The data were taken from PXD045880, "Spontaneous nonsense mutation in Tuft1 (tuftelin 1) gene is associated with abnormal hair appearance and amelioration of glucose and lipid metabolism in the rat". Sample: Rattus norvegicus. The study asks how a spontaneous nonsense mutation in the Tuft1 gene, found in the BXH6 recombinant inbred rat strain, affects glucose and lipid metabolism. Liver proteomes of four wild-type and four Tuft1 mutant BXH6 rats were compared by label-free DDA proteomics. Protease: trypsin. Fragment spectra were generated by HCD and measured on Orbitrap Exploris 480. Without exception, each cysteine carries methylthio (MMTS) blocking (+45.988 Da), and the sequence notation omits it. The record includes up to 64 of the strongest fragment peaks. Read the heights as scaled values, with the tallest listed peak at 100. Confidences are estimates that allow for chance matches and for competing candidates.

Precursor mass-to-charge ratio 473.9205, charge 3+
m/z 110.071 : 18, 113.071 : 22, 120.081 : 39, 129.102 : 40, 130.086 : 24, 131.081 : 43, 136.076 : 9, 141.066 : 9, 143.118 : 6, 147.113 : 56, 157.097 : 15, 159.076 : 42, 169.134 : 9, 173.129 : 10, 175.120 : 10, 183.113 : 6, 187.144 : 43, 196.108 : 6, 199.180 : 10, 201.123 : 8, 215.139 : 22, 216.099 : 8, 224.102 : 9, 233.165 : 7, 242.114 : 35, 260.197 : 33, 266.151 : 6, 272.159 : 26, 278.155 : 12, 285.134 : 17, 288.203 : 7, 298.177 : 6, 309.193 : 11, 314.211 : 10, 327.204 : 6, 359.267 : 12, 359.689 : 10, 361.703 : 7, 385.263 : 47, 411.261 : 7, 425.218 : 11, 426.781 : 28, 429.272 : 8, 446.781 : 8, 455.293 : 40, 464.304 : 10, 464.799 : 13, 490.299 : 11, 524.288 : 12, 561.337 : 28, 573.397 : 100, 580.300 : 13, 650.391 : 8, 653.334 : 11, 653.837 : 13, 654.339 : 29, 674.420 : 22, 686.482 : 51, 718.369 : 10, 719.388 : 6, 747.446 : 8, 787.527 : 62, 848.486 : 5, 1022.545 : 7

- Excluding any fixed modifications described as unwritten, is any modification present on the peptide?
  No modifications to list.

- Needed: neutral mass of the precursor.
  M = (m/z − 1.00728) × 3 = 1418.740 Da.

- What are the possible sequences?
  IFHQQLEVFMK (confidence 99%)

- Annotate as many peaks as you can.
  H immonium = 110.071 | F immonium = 120.081 | y1-H2O = 129.102 | y1-NH3 = 130.086 | y1 = 147.113 | a2 = 233.165 | y2 = 278.155 | y3 = 425.218 | y4 = 524.288 | y9++ = 580.300 | y5 = 653.334 | y10++ = 653.837 | b5 = 654.339 | y8 = 1022.545